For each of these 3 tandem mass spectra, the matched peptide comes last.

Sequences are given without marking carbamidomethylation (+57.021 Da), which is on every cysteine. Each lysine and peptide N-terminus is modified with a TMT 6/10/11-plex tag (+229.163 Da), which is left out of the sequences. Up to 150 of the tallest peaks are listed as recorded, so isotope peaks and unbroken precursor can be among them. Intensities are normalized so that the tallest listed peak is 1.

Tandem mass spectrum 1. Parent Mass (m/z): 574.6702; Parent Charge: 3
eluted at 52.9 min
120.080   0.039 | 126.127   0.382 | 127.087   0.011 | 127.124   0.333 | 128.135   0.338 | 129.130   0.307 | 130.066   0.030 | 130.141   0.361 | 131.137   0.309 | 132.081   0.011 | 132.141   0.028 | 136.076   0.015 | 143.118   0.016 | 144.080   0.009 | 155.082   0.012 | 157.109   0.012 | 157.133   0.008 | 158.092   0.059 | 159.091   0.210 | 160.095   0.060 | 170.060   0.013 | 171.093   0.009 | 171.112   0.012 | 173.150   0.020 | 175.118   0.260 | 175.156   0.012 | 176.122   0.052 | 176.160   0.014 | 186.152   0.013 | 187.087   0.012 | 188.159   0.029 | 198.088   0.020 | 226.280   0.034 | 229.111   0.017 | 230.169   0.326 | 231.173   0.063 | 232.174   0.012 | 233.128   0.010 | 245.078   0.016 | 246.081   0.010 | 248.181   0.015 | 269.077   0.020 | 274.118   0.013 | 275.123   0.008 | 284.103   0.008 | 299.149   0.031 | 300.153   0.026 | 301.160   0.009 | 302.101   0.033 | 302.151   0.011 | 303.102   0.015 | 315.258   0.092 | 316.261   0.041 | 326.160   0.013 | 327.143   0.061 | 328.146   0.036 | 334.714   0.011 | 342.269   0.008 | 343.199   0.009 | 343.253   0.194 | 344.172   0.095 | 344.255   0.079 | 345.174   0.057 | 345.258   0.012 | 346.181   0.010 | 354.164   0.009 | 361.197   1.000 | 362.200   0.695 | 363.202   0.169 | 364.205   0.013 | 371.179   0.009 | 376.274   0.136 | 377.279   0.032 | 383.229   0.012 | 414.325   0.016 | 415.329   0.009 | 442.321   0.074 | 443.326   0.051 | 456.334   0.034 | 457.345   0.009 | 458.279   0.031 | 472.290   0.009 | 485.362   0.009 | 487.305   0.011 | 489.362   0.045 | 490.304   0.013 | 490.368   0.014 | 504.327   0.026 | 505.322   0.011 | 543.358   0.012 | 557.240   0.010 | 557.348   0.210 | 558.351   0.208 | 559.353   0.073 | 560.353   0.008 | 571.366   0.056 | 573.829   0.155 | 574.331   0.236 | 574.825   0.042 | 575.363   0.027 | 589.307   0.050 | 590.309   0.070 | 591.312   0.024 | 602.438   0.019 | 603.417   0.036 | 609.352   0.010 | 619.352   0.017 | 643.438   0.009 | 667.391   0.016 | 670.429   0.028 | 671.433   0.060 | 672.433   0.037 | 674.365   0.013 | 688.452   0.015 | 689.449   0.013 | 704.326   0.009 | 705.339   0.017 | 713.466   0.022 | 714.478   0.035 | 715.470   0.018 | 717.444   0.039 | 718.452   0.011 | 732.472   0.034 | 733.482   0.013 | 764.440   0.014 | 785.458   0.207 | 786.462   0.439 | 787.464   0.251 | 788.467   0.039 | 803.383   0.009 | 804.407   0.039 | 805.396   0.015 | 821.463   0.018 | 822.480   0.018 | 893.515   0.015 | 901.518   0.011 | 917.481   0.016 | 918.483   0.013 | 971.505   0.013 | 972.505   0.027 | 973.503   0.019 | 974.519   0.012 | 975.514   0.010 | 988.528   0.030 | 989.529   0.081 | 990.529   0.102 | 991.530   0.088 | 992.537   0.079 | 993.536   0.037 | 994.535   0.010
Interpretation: LLFNPSGPYQK [very likely, 90%]
Formula: C76[13C]8H130N16[15N]2O20 | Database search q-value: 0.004 | Source protein: Chemokine-like factor (CKLF, Q9UBR5) | Precursor neutral mass: 1720.989 Da
What each peak is: {"120.080": "imm. F", "126.127": "reporter ion", "127.124": "reporter ion", "128.135": "reporter ion", "129.130": "reporter ion", "130.141": "reporter ion", "131.137": "reporter ion", "132.141": "reporter ion isotope", "136.076": "imm. Y", "230.169": "whole tag", "231.173": "whole tag isotope", "232.174": "whole tag 2nd isotope", "315.258": "a_1+", "316.261": "a_1+ isotope", "343.253": "b_1+", "344.255": "b_1+ isotope", "345.258": "b_1+ 2nd isotope", "376.274": "y_1+", "377.279": "y_1+ isotope", "456.334": "b_2+", "487.305": "y_2-NH3+", "504.327": "y_2+", "667.391": "y_3+", "689.449": "a_4+", "717.444": "b_4+", "718.452": "b_4+ isotope", "764.440": "y_4+", "821.463": "y_5+", "901.518": "b_6+", "988.528": "y_7-NH3+"}

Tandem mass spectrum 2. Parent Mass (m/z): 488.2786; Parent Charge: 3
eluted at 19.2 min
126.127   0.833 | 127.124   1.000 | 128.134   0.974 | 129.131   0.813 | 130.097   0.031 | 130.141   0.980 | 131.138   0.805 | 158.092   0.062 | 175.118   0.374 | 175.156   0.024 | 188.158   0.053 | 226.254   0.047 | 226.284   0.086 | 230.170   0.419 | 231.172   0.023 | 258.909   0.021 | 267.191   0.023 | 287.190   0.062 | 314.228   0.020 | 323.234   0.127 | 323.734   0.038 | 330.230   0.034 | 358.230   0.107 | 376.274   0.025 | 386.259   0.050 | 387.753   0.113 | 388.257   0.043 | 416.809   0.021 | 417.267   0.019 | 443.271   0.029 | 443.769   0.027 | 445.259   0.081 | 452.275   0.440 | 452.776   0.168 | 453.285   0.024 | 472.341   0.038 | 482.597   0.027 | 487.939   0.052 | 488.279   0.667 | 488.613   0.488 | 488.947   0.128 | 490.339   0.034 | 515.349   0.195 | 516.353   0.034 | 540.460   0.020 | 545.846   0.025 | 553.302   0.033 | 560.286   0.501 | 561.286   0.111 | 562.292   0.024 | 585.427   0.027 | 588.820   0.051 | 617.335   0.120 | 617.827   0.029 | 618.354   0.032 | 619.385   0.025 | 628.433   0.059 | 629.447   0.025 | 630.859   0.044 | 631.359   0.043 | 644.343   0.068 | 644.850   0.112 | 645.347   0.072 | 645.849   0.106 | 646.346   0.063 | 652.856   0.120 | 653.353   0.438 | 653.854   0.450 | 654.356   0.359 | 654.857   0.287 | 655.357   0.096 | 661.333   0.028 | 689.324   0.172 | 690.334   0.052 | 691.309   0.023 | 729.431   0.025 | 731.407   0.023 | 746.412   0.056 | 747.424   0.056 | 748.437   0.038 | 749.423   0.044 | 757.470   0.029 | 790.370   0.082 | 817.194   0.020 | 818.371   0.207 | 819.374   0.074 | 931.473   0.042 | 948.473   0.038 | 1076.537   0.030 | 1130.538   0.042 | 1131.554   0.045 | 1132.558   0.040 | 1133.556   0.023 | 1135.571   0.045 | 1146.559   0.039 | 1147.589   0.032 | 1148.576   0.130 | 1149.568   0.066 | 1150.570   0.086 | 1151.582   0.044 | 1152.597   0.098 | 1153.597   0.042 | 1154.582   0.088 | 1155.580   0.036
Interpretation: GASDEEIKR [near certain, 99%]
Formula: C56[13C]8H109N15[15N]2O21 | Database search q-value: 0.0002 | Source protein: DnaJ homolog subfamily B member 1 (DNAJB1, P25685) | Precursor neutral mass: 1461.814 Da
What each peak is: {"126.127": "reporter ion", "127.124": "reporter ion", "128.134": "reporter ion", "129.131": "reporter ion", "130.141": "reporter ion", "131.138": "reporter ion", "158.092": "y_1-NH3+", "175.118": "y_1+", "230.170": "whole tag", "231.172": "whole tag isotope", "287.190": "b_1+", "323.234": "y_3++", "323.734": "y_3++ isotope", "330.230": "a_2+", "358.230": "b_2+", "387.753": "y_4++", "388.257": "y_4++ isotope", "417.267": "a_3+", "443.271": "y_5-H2O++", "443.769": "y_5-H2O++ isotope", "445.259": "b_3+", "452.275": "y_5++", "452.776": "y_5++ isotope", "482.597": "precursor-NH3+++", "488.279": "precursor+++", "488.613": "precursor+++ isotope", "488.947": "precursor+++ 2nd isotope", "515.349": "y_2-NH3+", "516.353": "y_2-NH3+ isotope", "553.302": "y_7++", "560.286": "b_4+", "561.286": "b_4+ isotope", "562.292": "b_4+ 2nd isotope", "588.820": "y_8++", "628.433": "y_3-NH3+", "644.850": "b_8++", "645.347": "b_8++ isotope", "645.849": "b_8++ 2nd isotope", "646.346": "b_8++ 3rd isotope", "661.333": "a_5+", "689.324": "b_5+", "690.334": "b_5+ isotope", "729.431": "internal EEIK", "757.470": "y_4-NH3+", "790.370": "a_6+", "818.371": "b_6+", "819.374": "b_6+ isotope"}

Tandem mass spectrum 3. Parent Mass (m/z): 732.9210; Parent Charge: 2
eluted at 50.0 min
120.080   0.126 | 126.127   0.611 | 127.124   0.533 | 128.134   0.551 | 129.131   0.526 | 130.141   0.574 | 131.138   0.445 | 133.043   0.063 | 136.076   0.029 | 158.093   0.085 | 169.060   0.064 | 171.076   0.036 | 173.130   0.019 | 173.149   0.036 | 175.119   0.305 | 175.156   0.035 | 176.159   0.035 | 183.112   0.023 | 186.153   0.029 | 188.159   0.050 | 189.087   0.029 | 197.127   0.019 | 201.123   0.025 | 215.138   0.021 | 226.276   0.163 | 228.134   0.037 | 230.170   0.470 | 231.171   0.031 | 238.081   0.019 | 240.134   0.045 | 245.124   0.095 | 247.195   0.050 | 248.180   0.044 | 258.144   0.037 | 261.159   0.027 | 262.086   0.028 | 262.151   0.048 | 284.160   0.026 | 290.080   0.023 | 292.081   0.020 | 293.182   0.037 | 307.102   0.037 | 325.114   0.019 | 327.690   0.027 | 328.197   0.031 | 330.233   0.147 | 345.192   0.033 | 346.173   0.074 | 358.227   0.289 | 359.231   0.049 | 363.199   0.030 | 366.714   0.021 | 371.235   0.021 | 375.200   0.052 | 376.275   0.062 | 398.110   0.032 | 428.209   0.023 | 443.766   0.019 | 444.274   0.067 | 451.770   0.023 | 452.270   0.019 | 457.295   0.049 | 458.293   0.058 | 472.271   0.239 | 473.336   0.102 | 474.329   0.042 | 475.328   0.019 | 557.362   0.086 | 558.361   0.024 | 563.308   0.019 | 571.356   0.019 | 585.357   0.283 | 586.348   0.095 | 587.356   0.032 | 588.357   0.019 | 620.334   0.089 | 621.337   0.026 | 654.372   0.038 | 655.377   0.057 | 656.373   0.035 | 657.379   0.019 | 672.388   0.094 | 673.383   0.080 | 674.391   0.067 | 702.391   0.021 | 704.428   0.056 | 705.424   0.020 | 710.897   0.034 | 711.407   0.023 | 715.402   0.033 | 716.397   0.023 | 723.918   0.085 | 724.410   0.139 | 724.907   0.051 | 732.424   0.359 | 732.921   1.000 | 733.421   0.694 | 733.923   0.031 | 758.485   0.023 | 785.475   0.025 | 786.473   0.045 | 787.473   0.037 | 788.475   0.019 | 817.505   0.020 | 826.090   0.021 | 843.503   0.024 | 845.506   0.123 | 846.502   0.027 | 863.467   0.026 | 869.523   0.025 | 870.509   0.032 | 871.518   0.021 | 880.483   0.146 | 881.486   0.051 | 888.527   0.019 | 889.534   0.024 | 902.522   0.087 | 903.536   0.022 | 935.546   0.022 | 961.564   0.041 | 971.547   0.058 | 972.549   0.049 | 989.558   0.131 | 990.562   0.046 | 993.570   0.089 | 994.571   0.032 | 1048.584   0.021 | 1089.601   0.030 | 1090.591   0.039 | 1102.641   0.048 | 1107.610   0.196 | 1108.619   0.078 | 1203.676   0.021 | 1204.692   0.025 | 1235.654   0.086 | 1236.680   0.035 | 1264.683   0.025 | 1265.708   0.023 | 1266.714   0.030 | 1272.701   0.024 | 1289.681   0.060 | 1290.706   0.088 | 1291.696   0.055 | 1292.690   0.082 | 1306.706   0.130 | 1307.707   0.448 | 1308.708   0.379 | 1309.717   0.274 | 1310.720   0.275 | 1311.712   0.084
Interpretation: QNLFLGSLTSR [near certain, 99%]
Formula: C62[13C]4H110N17[15N]O19 | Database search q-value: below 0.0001 | Source protein: Mitochondrial import inner membrane translocase subunit TIM50 (TIMM50, Q3ZCQ8) | Precursor neutral mass: 1463.827 Da
What each peak is: {"120.080": "imm. F", "126.127": "reporter ion", "127.124": "reporter ion", "128.134": "reporter ion", "129.131": "reporter ion", "130.141": "reporter ion", "131.138": "reporter ion", "158.093": "y_1-NH3+", "171.076": "internal TS-H2O", "173.130": "internal SL-CO", "175.119": "y_1+", "183.112": "internal SL-H2O", "189.087": "internal TS", "197.127": "internal LT-H2O", "201.123": "internal SL", "215.138": "internal LT", "228.134": "internal NL", "230.170": "whole tag", "231.171": "whole tag isotope", "240.134": "internal LGS-H2O", "245.124": "y_2-NH3+", "258.144": "internal LGS", "261.159": "internal LF", "262.151": "y_2+", "330.233": "a_1+", "345.192": "y_3-H2O+", "346.173": "y_3-NH3+", "358.227": "b_1+", "359.231": "b_1+ isotope", "363.199": "y_3+", "375.200": "internal NLF", "444.274": "a_2+", "472.271": "b_2+", "557.362": "a_3+", "558.361": "a_3+ isotope", "563.308": "y_5+", "585.357": "b_3+", "620.334": "y_6+", "621.337": "y_6+ isotope", "715.402": "b_4-NH3+", "716.397": "y_7-NH3+", "723.918": "precursor-H2O++", "724.410": "precursor-NH3++", "724.907": "precursor-NH3++ isotope", "732.921": "precursor++", "733.421": "precursor++ isotope", "733.923": "precursor++ 2nd isotope", "817.505": "a_5+", "845.506": "b_5+", "863.467": "y_8-NH3+", "880.483": "y_8+", "881.486": "y_8+ isotope", "902.522": "b_6+", "961.564": "a_7+", "971.547": "b_7-H2O+", "972.549": "b_7-H2O+ isotope", "989.558": "b_7+", "990.562": "b_7+ isotope", "993.570": "y_9+", "994.571": "y_9+ isotope", "1089.601": "y_10-H2O+", "1090.591": "y_10-NH3+", "1102.641": "b_8+", "1107.610": "y_10+", "1108.619": "y_10+ isotope", "1203.676": "b_9+", "1272.701": "b_10-H2O+", "1290.706": "b_10+"}

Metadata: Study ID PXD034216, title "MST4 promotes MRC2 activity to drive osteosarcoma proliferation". The sample comes from Homo sapiens. The sample: strain: SaOS-2; material: osteosarcoma cells; tmt mix: MST4 overexpression and empty vector control, three replicates each. Proteins were proteolysed with trypsin. For these measurements the instrument was Orbitrap Fusion and fragmentation was done by HCD.